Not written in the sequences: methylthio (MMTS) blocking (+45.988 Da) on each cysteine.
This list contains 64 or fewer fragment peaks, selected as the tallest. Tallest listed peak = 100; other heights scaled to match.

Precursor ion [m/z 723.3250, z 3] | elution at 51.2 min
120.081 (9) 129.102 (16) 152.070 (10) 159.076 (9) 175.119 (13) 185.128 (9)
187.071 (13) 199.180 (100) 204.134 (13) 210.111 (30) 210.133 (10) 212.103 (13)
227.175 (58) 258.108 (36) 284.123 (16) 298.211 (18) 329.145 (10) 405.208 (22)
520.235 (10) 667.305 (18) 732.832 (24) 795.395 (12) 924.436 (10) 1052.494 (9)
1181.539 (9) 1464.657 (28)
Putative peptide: LLAADACPADEQEKFDTER
Assignment confidence: 0.99
Elemental formula: C90H142N24O34S2; Matched intensity: 83%; Bonds covered: 11 of 18; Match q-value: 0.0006; Protein's organism: Caenorhabditis elegans; Residues whose order the peaks leave open: A4-C7, P8-D10, T17-E18
Ion assignments:
m/z 120.081: immonium F
m/z 159.076: internal-AD-CO
m/z 175.119: y1
m/z 185.128: internal-LA
m/z 187.071: internal-AD
m/z 199.180: a2
m/z 227.175: b2
m/z 258.108: internal-EQ
m/z 284.123: internal-PAD
m/z 298.211: b3
m/z 329.145: internal-AADA
m/z 405.208: y3
m/z 520.235: y4
m/z 667.305: y5
m/z 732.832: y12^2
m/z 795.395: y6
m/z 924.436: y7
m/z 1052.494: y8
m/z 1181.539: y9
m/z 1464.657: y12

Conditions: Species listed for the study: Caenorhabditis elegans and Homo sapiens. Conditions of this sample: material: whole worms; extract: anti-HA immunoprecipitate; method: Q Exactive HF, HCD. Digestion enzyme: trypsin. Dissociation method: HCD.